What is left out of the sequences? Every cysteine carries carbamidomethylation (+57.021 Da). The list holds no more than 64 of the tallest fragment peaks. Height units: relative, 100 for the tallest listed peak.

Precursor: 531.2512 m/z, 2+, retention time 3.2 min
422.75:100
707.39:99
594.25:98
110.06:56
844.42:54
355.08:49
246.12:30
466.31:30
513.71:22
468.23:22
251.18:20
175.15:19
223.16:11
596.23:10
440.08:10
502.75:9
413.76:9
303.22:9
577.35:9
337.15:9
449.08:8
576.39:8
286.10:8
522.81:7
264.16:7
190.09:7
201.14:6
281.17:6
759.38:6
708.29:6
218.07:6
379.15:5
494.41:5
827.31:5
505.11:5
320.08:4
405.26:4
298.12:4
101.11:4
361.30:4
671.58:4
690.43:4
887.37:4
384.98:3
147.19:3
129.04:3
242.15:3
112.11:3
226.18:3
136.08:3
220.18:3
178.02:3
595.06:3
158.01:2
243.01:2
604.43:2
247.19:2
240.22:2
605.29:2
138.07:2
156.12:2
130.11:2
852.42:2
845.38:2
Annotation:
m/z 175.15: y1 +R
m/z 303.22: y2 +Q
m/z 466.31: y3 +Y
m/z 594.25: y4 +Q
m/z 707.39: y5 +L
m/z 844.42: y6 +H
m/z 422.75: y6++
m/z 502.75: y7++ +C
m/z 218.07: b2 +GC
m/z 355.08: b3 +H
m/z 468.23: b4 +L
m/z 596.23: b5 +Q
m/z 759.38: b6 +Y
m/z 887.37: b7 +Q
m/z 158.01: y1-NH3
m/z 286.10: y2-NH3
m/z 577.35: y4-NH3
m/z 690.43: y5-NH3
m/z 337.15: b3-H2O
m/z 190.09: a2
m/z 110.06: immonium H
m/z 136.08: immonium Y
m/z 595.06: y4 M+1
m/z 708.29: y5 M+1
m/z 845.38: y6 M+1
Plausible peptides: {"GCHLQYQR": "firm, 99%"}
Calculated monoisotopic mass: 1060.4872 Da
Precursor error: +0.6 ppm
Matched intensity: 73%
Bonds covered: 7 of 7
Precursor neutral mass: 1060.488 Da

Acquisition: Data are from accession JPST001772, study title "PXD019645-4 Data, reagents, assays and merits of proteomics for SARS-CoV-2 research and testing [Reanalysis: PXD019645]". Proteins were proteolysed with trypsin. Data were collected on Orbitrap Fusion Lumos. MS2 resolution: low (0.5 m/z tolerance).